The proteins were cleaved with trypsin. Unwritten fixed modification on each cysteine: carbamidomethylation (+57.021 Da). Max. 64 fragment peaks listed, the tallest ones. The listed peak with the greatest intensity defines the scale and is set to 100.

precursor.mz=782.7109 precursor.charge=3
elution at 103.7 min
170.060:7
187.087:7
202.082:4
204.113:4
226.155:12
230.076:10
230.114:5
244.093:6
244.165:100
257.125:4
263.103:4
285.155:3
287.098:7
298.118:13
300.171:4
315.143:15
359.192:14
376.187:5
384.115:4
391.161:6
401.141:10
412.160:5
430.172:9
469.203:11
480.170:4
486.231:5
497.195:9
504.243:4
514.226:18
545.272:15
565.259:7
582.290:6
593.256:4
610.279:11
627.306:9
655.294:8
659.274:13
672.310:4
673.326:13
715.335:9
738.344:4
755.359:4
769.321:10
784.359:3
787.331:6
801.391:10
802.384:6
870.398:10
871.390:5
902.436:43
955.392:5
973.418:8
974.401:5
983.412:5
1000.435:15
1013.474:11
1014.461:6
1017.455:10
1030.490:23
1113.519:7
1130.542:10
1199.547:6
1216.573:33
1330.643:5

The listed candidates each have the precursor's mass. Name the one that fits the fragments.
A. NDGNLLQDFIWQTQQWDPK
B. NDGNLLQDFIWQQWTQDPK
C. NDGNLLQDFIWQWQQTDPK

A, sequence NDGNLLQDFIWQTQQWDPK.

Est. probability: 99%
Annotation: a2 at 202.082, y2-H2O at 226.155, b2 at 230.076, internal QT at 230.114, internal QD at 244.093, y2 at 244.165, internal QQ at 257.125, internal DF at 263.103, internal GNL at 285.155, b3 at 287.098, internal IW at 300.171, internal WQ at 315.143, y3 at 359.192, internal DFI at 376.187, b4-NH3 at 384.115, internal QDF at 391.161, b4 at 401.141, internal QWD at 430.172, a5 at 486.231, b5-NH3 at 497.195, internal LQDF at 504.243, b5 at 514.226, y4 at 545.272, b6-NH3 at 610.279, b6 at 627.306, y5 at 673.326, b7-NH3 at 738.344, b7 at 755.359, y6-NH3 at 784.359, y6 at 801.391, b8 at 870.398, y7 at 902.436, b9-NH3 at 1000.435, y8-NH3 at 1013.474, b9 at 1017.455, y8 at 1030.490, b10-NH3 at 1113.519, b10 at 1130.542, y9-NH3 at 1199.547, y9 at 1216.573